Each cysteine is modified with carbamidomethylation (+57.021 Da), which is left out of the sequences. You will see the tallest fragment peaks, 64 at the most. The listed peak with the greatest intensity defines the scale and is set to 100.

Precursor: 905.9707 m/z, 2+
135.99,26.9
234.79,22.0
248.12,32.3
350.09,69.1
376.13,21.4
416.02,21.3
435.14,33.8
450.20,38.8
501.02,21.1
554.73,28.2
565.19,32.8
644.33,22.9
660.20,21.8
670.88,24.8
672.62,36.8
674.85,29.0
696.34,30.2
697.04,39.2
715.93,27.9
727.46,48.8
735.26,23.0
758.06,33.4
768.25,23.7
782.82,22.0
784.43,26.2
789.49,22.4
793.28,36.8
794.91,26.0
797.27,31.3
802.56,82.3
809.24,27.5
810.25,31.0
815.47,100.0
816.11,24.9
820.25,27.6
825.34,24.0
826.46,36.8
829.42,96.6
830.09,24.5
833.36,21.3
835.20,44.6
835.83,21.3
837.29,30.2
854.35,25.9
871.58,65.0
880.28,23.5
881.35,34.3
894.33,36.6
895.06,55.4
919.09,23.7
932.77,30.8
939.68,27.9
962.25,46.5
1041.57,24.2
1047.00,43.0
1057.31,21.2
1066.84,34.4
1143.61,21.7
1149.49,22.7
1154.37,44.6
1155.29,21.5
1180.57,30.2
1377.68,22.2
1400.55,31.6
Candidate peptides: {"SNQLRPISFELDYTK": "90%"}
Modified residues: none; Calculated mass: 1809.9261 Da; Precursor mass error: +0.4 ppm; Explained intensity: 8%; Bond coverage: 5 of 14; Protein match: Ribonuclease PH (rph, Q113J5); Taxon: Trichodesmium erythraeum; Measured neutral mass: 1809.927 Da; Stretches of unproven order: S1-P6, S8-F9, E10-D12, T14-K15
Labelled peaks:
* 135.99 = imm Y
* 248.12 = y2
* 696.34 = b6
* 768.25 = y6
* 809.24 = b7
* 1400.55 = b12

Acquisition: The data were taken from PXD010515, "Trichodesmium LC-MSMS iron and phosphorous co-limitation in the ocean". The origin of the sample is Trichodesmium erythraeum IMS101. Recorded for this sample: strain: IMS101. Digested with trypsin. Run on Orbitrap Fusion. Fragments were measured at unit resolution, so match them within 0.5 m/z.